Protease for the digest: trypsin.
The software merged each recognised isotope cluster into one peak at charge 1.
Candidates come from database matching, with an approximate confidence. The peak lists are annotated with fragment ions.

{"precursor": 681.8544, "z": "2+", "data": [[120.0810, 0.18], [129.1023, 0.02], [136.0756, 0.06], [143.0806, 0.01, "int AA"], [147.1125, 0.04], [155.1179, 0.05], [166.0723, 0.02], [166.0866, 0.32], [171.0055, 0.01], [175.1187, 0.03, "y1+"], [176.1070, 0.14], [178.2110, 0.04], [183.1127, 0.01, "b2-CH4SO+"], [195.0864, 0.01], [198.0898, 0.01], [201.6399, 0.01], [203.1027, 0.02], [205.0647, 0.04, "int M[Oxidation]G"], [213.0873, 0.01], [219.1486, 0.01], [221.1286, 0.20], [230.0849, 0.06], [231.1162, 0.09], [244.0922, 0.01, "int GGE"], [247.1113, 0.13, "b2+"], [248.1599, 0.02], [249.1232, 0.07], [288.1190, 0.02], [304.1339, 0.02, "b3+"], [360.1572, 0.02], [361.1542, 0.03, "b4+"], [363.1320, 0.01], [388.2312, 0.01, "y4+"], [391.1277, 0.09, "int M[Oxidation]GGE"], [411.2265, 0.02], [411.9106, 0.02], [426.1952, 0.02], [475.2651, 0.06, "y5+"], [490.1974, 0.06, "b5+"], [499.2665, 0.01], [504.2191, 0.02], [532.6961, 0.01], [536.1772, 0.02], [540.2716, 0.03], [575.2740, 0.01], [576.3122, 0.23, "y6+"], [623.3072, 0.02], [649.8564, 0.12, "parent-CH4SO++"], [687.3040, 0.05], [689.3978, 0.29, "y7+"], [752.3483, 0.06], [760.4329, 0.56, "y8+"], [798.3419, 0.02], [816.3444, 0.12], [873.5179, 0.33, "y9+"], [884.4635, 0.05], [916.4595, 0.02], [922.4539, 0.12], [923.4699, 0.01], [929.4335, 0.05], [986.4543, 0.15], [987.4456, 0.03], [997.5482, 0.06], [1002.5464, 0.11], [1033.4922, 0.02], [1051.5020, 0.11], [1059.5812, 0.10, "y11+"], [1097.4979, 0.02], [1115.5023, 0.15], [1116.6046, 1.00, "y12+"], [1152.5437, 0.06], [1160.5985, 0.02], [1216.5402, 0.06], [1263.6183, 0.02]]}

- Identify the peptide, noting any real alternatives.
  VM[Oxidation]GGEIAITSAAAR
Match confidence: high

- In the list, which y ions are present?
  y1, y4, y5, y6, y7, y8, y9, y11 and y12.

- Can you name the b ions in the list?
  b2, b3, b4 and b5.

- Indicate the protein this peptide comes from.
  Mitochondrial import receptor subunit TOM40 homolog 1 (LOC118280699, A0A2H1WBQ1, Spodoptera frugiperda), residues 194 to 207 (shared; other genes: 1).

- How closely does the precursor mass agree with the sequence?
  The deviation from the calculated m/z of 681.8559 is -2.2 ppm.